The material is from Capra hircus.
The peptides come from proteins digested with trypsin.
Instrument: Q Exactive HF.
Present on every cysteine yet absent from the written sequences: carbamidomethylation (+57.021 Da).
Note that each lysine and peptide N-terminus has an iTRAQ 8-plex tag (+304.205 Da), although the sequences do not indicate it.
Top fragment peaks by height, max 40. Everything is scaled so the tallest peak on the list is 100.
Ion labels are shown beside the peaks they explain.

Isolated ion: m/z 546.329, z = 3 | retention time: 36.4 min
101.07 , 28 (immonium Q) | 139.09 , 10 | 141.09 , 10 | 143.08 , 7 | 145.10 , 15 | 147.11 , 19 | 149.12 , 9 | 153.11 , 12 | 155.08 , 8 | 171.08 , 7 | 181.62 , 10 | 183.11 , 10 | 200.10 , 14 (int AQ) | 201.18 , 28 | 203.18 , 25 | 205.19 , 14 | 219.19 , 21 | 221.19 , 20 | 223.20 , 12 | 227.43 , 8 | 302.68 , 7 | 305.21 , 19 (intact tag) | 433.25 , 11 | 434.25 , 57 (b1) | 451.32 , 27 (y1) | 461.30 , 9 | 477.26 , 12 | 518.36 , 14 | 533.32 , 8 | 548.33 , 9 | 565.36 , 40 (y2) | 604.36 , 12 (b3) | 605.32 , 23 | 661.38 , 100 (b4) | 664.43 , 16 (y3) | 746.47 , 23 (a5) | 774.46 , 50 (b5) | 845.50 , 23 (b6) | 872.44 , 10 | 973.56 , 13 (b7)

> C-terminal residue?
Residue: lysine (K).

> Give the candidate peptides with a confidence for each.
EIGGLAQVNK (confidence 99%)